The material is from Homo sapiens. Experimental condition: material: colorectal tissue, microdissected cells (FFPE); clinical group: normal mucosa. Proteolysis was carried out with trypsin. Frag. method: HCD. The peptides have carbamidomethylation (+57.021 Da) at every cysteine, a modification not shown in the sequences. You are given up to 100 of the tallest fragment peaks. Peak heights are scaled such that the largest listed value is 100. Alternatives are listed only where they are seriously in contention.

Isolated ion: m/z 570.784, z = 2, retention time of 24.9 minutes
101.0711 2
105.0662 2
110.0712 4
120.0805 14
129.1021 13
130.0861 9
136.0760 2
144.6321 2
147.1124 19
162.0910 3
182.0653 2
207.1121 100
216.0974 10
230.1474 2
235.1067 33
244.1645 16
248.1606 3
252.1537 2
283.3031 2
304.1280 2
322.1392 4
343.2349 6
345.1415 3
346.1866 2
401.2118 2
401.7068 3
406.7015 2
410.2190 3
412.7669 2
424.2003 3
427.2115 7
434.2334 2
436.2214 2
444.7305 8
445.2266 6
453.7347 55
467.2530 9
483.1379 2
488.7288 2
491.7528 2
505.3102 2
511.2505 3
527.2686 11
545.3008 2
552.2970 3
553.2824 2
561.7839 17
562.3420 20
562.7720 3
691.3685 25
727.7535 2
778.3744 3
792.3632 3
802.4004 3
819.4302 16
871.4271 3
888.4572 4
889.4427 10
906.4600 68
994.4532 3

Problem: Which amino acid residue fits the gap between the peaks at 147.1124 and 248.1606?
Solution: For a gap of 101.0482, the match is threonine (T), with residue mass 101.0477.

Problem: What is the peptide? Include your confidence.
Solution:
- SFSQEGRTTK: high, 99%

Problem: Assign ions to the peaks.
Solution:
* 101.0711 = immonium Q
* 120.0805 = immonium F
* 129.1021 = y1-H2O+
* 130.0861 = y1-NH3+
* 147.1124 = y1+
* 207.1121 = a2+
* 216.0974 = internal SQ
* 230.1474 = y2-H2O+
* 235.1067 = b2+
* 248.1606 = y2+
* 304.1280 = b3-H2O+
* 322.1392 = b3+
* 345.1415 = internal SQE
* 346.1866 = y6++
* 401.2118 = y7-H2O++
* 401.7068 = y7-NH3++
* 410.2190 = y7++
* 444.7305 = y8-H2O++
* 445.2266 = y8-NH3++
* 453.7347 = y8++
* 488.7288 = b9-H2O++
* 505.3102 = y4+
* 527.2686 = y9++
* 545.3008 = y5-NH3+
* 561.7839 = parent-H2O++
* 691.3685 = y6+
* 792.3632 = b7+
* 802.4004 = y7-NH3+
* 819.4302 = y7+
* 888.4572 = y8-H2O+
* 889.4427 = y8-NH3+
* 906.4600 = y8+
* 994.4532 = b9+